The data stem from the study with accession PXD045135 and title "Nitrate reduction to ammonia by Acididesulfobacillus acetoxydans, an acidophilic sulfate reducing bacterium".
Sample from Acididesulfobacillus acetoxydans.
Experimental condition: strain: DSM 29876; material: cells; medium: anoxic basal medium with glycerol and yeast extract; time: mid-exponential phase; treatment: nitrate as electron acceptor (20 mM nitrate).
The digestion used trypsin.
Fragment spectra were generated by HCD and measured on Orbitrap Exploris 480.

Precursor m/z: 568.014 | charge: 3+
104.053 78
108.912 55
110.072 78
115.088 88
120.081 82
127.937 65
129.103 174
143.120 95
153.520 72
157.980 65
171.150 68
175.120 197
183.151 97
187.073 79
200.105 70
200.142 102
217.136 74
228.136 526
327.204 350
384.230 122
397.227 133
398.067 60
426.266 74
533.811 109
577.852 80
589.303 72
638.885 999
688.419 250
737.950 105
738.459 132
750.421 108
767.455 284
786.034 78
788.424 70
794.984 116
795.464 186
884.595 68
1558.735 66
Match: LNVVPIWIPPLRER (0.99)
Modifications: none; Chemical formula: C81H132N22O18; Intensity explained: 63%; From protein: HTH-type transcriptional regulatory protein TyrR (DEACI_1796, A0A8S0VWR4); Taxon: Acididesulfobacillus acetoxydans
Explained peaks: 175.120 -> y1 | 200.142 -> a2 | 228.136 -> b2 | 327.204 -> b3 | 384.230 -> y6²⁺ | 397.227 -> internal-PIW | 426.266 -> b4 | 533.811 -> y8²⁺ | 638.885 -> y10²⁺ | 688.419 -> y11²⁺ | 737.950 -> y12²⁺ | 750.421 -> y6-NH3 | 767.455 -> y6 | 794.984 -> y13²⁺